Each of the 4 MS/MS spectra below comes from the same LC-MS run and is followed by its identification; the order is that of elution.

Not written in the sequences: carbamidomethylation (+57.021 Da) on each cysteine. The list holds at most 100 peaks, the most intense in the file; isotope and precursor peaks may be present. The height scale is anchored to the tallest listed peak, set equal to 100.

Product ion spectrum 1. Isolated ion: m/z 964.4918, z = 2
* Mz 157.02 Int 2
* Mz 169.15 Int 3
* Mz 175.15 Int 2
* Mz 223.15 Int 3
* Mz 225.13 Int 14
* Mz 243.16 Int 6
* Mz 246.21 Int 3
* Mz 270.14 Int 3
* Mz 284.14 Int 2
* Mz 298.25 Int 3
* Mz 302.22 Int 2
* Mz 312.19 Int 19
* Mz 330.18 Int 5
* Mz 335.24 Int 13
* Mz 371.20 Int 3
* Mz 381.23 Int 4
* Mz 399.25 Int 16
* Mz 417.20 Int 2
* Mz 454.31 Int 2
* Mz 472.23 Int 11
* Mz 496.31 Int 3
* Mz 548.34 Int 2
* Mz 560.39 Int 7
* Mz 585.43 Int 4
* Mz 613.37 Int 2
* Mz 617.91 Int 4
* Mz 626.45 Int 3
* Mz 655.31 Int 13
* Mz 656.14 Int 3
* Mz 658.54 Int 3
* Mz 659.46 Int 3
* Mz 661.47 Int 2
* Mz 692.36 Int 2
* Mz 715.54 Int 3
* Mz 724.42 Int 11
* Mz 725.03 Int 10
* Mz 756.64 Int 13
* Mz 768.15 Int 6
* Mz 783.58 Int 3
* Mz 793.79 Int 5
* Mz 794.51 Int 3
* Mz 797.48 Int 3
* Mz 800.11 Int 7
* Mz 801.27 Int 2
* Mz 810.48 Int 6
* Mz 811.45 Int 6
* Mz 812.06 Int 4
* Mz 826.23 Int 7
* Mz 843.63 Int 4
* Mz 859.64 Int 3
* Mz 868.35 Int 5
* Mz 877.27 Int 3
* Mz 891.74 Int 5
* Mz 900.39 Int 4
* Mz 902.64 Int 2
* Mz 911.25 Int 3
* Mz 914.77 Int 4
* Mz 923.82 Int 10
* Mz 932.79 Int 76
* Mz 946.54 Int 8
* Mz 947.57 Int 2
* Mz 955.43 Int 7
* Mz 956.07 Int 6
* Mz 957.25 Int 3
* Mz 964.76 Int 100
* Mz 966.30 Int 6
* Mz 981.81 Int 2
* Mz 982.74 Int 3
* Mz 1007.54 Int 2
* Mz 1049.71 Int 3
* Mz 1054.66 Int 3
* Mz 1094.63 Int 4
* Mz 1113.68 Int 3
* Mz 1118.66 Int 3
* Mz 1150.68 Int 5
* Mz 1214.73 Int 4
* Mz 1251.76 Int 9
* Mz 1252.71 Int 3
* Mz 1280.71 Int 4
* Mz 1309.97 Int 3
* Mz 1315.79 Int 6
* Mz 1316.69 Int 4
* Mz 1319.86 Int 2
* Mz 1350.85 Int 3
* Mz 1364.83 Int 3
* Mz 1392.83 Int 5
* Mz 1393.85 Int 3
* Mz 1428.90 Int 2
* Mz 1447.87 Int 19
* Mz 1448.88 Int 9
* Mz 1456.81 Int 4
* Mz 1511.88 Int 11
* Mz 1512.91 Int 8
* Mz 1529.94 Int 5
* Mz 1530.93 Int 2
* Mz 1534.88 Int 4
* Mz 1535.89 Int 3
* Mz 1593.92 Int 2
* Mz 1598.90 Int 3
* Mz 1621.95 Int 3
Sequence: (ac)-SLSSPVTTM(ox)RPQLHGMK
How sure: very strong
Molecular formula: C81H138N24O26S2
Monoisotopic mass: 1926.9656 Da
Precursor mass error: +1.8 ppm
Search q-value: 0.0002
Matched peaks: b2-H2O = 225.13, b2 = 243.16, a3 = 302.22, b3-H2O = 312.19, b3 = 330.18, y3 = 335.24, b4-H2O = 399.25, b4 = 417.20, y4-H2O = 454.31, y4 = 472.23, b5-H2O = 496.31, b6 = 613.37, y13++ = 756.64, y14++ = 800.11, y7 = 810.48, b15++ = 826.23, precursor-H2O++ = 955.43, y9 = 1113.68, b10 = 1118.66, y10 = 1214.73, b13 = 1456.81, y13 = 1511.88, y13 M+1 = 1512.91, b14 = 1593.92, y14 = 1598.90

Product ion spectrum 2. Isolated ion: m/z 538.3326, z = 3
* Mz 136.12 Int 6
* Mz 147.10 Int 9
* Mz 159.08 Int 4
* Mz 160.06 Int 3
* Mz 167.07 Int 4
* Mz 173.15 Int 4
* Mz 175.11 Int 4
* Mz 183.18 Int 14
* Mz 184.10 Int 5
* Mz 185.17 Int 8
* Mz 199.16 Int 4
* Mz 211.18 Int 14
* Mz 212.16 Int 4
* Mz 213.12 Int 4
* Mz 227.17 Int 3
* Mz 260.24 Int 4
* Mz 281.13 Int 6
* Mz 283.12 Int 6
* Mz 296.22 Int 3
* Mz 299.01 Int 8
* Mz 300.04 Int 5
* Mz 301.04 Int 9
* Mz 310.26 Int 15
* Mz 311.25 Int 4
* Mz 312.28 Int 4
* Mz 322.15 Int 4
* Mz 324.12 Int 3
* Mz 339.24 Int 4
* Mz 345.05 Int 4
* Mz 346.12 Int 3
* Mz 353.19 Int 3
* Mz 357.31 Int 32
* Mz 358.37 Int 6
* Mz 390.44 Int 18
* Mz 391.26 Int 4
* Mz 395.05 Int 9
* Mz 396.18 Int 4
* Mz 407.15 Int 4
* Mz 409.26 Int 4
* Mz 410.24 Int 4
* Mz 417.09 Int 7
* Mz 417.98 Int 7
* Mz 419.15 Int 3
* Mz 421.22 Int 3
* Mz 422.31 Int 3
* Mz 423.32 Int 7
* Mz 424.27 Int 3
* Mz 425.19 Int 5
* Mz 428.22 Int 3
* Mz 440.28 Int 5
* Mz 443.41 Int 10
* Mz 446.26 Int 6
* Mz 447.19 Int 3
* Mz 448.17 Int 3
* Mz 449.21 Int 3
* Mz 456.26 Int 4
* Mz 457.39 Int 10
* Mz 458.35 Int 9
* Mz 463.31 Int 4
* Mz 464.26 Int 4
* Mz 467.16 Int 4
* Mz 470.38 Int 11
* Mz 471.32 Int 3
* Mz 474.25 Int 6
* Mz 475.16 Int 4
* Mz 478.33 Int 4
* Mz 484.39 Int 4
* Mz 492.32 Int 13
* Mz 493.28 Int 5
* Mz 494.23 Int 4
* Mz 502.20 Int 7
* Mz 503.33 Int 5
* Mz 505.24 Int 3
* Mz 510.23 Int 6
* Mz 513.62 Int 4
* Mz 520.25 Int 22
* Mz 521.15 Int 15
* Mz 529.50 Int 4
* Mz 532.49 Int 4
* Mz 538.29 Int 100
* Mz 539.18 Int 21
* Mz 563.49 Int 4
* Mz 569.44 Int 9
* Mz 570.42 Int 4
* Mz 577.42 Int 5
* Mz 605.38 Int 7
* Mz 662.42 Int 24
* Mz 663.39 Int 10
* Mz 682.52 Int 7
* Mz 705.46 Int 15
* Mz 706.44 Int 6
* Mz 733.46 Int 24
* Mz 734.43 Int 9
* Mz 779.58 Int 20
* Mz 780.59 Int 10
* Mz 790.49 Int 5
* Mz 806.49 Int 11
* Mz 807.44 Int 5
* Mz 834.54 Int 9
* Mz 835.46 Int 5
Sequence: RLTSFGATPLVLPLK
How sure: very strong
Molecular formula: C76H129N19O19
Monoisotopic mass: 1611.9712 Da
Precursor mass error: +2.9 ppm
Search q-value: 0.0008
Matched peaks: y1 = 147.10, y2 = 260.24, y3-H2O = 339.24, y3 = 357.31, y3 M+1 = 358.37, y7++ = 390.44, b4-H2O = 440.28, y4 = 470.38, y4 M+1 = 471.32, y5 = 569.44, y5 M+1 = 570.42, b5 = 605.38, b6 = 662.42, b6 M+1 = 663.39, y6 = 682.52, b7 = 733.46, b7 M+1 = 734.43, y7 = 779.58, y7 M+1 = 780.59, b8 = 834.54, b8 M+1 = 835.46

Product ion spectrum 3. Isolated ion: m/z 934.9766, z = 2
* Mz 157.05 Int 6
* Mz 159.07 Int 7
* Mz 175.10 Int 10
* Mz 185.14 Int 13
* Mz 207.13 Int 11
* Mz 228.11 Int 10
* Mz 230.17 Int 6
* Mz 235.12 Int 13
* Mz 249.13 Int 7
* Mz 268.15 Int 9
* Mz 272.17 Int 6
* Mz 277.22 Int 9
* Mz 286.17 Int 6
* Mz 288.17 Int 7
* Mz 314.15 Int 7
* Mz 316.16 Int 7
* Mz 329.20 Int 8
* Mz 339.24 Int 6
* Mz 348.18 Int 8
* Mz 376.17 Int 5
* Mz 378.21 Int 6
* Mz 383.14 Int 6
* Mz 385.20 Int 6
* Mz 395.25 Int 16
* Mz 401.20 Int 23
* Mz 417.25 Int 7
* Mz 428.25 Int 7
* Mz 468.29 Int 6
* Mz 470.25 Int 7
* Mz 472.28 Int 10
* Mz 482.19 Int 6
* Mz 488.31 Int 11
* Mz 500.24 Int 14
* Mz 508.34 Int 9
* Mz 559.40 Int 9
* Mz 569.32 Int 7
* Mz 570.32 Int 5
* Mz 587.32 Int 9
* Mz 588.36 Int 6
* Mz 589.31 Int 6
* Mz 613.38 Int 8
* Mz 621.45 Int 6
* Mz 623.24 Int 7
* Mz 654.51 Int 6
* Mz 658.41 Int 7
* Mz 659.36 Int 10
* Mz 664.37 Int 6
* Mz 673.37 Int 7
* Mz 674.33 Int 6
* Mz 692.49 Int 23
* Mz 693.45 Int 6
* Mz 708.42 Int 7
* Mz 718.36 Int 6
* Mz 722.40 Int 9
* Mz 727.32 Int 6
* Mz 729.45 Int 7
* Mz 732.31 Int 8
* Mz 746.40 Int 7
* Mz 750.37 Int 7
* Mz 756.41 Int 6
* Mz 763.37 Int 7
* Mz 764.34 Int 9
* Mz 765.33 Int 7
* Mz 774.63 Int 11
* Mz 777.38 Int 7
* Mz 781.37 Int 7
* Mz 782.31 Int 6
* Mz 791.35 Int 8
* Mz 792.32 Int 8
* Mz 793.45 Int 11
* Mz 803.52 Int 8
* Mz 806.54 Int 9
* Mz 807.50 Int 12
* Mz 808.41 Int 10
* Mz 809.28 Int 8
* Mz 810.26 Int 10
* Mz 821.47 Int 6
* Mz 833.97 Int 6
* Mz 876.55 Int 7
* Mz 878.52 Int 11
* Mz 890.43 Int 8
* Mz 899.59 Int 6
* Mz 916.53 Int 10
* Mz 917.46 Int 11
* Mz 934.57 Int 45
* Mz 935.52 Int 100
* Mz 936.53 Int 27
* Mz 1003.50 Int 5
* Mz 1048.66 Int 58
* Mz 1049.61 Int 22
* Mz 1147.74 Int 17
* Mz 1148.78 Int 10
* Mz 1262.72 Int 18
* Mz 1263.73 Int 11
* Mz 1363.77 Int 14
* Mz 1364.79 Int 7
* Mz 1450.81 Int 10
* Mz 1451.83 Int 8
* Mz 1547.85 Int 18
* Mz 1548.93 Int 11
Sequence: AYSPSTDVIGADALIYGR
How sure: very strong
Molecular formula: C83H129N21O28
Monoisotopic mass: 1867.9316 Da
Precursor mass error: +3.8 ppm
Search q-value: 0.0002
Matched peaks: y1 = 175.10, a2 = 207.13, b2 = 235.12, y3-NH3 = 378.21, y3 = 395.25, b4-H2O = 401.20, y9++ = 468.29, b5-H2O = 488.31, y4 = 508.34, y5 = 621.45, y6 = 692.49, y6 M+1 = 693.45, b7 = 722.40, y15++ = 774.63, a8 = 793.45, y7 = 807.50, b8 = 821.47, y8 = 878.52, y17++ = 899.59, b9-H2O = 916.53, y9-H2O or b9-NH3 = 917.46, y10 = 1048.66, y10 M+1 = 1049.61, y11 = 1147.74, y11 M+1 = 1148.78, y12 = 1262.72, y12 M+1 = 1263.73, y13 = 1363.77, y13 M+1 = 1364.79, y14 = 1450.81, y14 M+1 = 1451.83, y15 = 1547.85, y15 M+1 = 1548.93

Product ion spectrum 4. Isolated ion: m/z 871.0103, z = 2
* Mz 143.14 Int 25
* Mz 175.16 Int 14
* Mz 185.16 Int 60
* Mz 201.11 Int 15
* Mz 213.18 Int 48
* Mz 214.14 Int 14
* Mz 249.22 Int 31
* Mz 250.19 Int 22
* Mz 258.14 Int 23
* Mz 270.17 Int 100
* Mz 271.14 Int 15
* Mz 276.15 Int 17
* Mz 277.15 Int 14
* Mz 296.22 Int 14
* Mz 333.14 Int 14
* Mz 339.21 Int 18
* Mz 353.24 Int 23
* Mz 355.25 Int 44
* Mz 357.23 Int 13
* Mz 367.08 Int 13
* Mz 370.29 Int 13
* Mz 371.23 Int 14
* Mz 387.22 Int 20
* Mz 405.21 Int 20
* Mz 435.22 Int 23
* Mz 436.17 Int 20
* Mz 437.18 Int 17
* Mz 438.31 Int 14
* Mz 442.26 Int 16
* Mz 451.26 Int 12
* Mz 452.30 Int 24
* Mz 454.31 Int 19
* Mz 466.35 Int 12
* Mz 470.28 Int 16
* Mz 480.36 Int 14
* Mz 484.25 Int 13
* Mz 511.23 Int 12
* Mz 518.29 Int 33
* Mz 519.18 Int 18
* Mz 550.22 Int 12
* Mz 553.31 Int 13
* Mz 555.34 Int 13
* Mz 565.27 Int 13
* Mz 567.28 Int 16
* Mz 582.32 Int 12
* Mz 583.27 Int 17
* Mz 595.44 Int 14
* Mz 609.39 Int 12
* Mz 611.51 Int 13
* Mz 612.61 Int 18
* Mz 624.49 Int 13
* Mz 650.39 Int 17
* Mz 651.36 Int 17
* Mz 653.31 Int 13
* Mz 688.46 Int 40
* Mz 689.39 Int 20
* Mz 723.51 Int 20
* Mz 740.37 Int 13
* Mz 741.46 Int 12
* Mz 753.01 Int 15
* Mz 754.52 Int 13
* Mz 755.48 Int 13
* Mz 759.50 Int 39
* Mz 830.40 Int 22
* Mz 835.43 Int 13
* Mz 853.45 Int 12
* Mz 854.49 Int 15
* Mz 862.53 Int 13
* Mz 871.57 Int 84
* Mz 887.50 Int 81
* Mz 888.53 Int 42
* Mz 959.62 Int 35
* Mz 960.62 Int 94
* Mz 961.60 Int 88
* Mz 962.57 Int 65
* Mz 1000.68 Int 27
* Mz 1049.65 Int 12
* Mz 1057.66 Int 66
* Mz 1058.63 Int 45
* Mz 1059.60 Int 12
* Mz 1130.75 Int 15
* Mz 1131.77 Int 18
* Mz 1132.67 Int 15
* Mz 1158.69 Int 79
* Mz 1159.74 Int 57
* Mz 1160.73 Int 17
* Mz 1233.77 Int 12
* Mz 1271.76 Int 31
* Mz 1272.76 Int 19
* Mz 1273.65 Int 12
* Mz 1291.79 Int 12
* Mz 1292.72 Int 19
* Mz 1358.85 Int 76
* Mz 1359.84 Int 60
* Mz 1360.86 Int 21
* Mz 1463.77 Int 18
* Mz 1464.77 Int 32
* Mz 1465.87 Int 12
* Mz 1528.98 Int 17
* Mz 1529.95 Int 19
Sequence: LVGISLTGLGAAGLLEEK
How sure: very strong
Molecular formula: C78H137N19O25
Monoisotopic mass: 1740.0033 Da
Precursor mass error: +1.6 ppm
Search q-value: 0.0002
Matched peaks: a2 = 185.16, b2 = 213.18, b3 = 270.17, y2 = 276.15, y3-H2O = 387.22, y3 = 405.21, a5 = 442.26, b5-H2O = 452.30, b5 = 470.28, y4 = 518.29, a6 = 555.34, y6 = 688.46, y6 M+1 = 689.39, b8-H2O = 723.51, y7 = 759.50, y8 = 830.40, b9 = 854.49, y9 = 887.50, y9 M+1 = 888.53, y10 = 1000.68, y11 = 1057.66, y11 M+1 = 1058.63, y12 = 1158.69, y12 M+1 = 1159.74, y13 = 1271.76, y13 M+1 = 1272.76, y14 = 1358.85, y14 M+1 = 1359.84, y16 = 1528.98, y16 M+1 = 1529.95

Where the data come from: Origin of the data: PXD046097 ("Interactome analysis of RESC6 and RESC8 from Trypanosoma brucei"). The analysed material came from Trypanosoma brucei. Proteolytic enzyme: trypsin. MS instrument: Orbitrap Fusion Lumos | fragmentation: HCD. Fragment tolerance: 0.5 m/z.